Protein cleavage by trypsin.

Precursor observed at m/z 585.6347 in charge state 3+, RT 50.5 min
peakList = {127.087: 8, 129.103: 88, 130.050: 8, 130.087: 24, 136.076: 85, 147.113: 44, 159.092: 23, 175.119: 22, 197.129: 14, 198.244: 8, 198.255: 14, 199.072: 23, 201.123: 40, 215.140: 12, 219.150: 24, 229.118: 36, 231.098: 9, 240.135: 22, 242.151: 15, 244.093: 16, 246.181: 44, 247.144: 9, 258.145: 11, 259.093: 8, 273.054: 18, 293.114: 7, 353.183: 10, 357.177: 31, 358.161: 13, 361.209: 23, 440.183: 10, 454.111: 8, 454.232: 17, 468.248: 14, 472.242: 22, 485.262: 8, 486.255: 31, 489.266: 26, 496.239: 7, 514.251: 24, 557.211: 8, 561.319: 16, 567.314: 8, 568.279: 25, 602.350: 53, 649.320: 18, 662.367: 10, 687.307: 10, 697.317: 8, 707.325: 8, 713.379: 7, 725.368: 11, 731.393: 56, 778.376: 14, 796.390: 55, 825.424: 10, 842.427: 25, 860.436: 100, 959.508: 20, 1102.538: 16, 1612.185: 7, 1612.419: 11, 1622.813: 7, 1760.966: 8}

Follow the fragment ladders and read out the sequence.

Precursor (3+) at m/z 585.6347: neutral mass 1753.882 Da.

Here is the y series, read from the C-terminus and starting from water plus a proton (19.018):
y1 147.113: +128.095 = K
y2 246.181: +99.068 = V
y3 361.209: +115.028 = D
y4 489.266: +128.057 = Q
y5 602.350: +113.084 = L/I
y6 731.393: +129.043 = E
y7 860.436: +129.043 = E
y8 959.508: +99.072 = V
Last y -> MH+ (whole peptide): 795.38 = a gap of unknown composition

b ions read from the N-terminal end; the starting point is a proton (1.007):
b2 229.118: +228.111 = a gap consistent with D + L/I, or E + V, or M + P
b4 486.255: +257.137 = a gap consistent with E + K, or R + T
b5 649.320: +163.065 = Y
b6 796.390: +147.070 = F

From these steps alone: {228.111}{257.137}YFVEELQDVK. Read L as L or I.

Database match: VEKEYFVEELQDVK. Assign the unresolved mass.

The gap of 228.111 is VE, calculated 228.111.
The gap of 257.137 is KE, calculated 257.138.
The whole peptide comes to 1753.877 Da, against 1753.882 measured.

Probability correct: 99%
Labelled peaks: 129.10 y(1)-H2O | 130.09 y(1)-NH3 | 136.08 imm. Y | 147.11 y(1) | 201.12 a(2) | 219.15 internal FV-CO | 229.12 b(2) | 231.10 internal EE-CO | 240.14 internal EK-H2O | 242.15 internal LQ | 244.09 internal QD | 246.18 y(2) | 247.14 internal FV | 258.15 internal EK | 259.09 internal EE | 293.11 internal EY | 357.18 internal LQD | 358.16 internal VEE | 361.21 y(3) | 440.18 internal EYF | 468.25 b(4)-H2O | 472.24 y(4)-NH3 | 486.26 b(4) | 489.27 y(4) | 568.28 internal KEYF | 602.35 y(5) | 649.32 b(5) | 713.38 y(6)-H2O | 731.39 y(6) | 778.38 b(6)-H2O | 796.39 b(6) | 842.43 y(7)-H2O | 860.44 y(7) | 959.51 y(8)